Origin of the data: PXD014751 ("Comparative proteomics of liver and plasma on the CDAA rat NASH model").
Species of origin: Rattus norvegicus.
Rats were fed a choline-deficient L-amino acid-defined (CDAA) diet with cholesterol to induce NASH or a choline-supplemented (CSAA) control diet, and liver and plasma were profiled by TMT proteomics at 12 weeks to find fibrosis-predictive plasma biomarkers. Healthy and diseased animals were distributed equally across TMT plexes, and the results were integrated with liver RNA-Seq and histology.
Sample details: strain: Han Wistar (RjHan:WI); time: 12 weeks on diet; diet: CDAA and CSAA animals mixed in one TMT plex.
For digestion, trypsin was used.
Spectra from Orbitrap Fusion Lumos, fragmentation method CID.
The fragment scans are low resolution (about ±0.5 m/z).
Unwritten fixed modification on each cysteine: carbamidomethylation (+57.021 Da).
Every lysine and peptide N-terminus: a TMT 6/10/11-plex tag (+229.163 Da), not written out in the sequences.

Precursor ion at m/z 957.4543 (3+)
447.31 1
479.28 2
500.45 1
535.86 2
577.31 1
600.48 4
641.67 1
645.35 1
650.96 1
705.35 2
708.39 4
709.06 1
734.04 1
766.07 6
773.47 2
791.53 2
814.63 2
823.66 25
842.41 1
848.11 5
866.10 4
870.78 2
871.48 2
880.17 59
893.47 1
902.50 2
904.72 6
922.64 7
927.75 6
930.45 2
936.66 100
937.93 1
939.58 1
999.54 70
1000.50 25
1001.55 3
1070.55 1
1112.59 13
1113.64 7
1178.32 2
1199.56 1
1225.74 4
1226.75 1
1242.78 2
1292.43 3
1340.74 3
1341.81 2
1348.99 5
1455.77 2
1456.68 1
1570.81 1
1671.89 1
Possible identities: {"M[Oxidation]AEQHDLETDDDLLPEQEEVIR": "high, 99%"}
Molecular formula: C117[13C]4H193N30[15N]O47S | Precursor mass error: -2.8 ppm | Intensity explained: 81% | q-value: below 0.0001 | From protein: Ecm29 proteasome adaptor and scaffold (Ecpas, A0A8I6A123)
Peaks accounted for: b6²⁺ = 479.28, b8²⁺ = 600.48, b10²⁺ = 708.39, b11²⁺ = 766.07, b12²⁺ = 823.66, b13²⁺ = 880.17, b14²⁺ = 936.66, y8 = 999.54, y8+i = 1000.50, y9 = 1112.59, y10 = 1225.74, y10+i = 1226.75, b19²⁺ = 1242.78, b20²⁺ = 1292.43, y11 = 1340.74, y11+i = 1341.81, b21²⁺ = 1348.99, y12 = 1455.77, y12+i = 1456.68, y13 = 1570.81